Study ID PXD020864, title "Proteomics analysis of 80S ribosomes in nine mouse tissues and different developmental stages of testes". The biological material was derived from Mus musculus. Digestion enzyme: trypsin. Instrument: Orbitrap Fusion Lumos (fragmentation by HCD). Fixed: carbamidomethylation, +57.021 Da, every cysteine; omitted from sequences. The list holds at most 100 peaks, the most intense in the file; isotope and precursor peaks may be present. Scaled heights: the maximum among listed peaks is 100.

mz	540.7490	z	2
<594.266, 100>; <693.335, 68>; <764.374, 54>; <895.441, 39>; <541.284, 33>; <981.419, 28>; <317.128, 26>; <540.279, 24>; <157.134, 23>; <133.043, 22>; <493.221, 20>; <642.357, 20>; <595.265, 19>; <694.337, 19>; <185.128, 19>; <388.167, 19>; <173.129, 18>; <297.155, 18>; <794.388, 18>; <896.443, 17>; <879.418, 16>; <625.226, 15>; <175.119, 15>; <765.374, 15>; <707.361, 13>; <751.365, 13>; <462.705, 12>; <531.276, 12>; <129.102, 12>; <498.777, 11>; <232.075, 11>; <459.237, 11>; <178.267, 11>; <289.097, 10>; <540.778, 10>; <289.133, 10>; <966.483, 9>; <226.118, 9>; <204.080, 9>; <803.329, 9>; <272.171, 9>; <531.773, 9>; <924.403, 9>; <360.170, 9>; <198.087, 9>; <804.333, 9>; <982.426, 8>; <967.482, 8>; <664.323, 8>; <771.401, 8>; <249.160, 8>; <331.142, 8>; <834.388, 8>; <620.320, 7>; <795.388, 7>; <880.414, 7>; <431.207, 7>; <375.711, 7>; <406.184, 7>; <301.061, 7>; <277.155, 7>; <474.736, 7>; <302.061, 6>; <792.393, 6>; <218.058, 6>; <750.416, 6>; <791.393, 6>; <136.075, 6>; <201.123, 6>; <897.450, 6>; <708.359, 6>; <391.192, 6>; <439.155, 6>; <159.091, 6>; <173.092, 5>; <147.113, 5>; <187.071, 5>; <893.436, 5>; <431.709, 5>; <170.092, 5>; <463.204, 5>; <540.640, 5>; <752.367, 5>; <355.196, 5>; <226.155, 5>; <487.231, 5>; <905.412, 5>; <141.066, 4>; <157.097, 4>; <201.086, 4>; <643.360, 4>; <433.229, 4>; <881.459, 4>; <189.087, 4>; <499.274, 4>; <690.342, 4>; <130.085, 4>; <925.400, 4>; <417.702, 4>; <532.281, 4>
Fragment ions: 175.119 y1+, 406.184 y3+, 493.221 y4+, 594.266 y5+, 693.335 y6+, 764.374 y7+, 924.403 y8+, 462.705 y8++, 981.419 y9+, 157.097 b2+, 317.128 b3+, 388.167 b4+, 487.231 b5+, 129.102 a2+, 289.133 a3+, 360.170 a4+, 459.237 a5+, 289.097 internal-GCA, 331.142 internal-CAV, 133.043 immonium C(cam), 463.204 y8++ isotope, 595.265 y5+ isotope, 694.337 y6+ isotope, 765.374 y7+ isotope, 925.400 y8+ isotope, 982.426 y9+ isotope
Best hit: VGCAVTSCAR
Match probability: 99%
Modified residues: only the fixed ones; Chemical formula: C41H73N15O15S2; Theoretical neutral mass: 1079.4852 Da; Cleavages seen: 8 of 9; From protein: GLIPR1-like protein 2 (Glipr1l2, Q9CQ35); Protein's organism: Mus musculus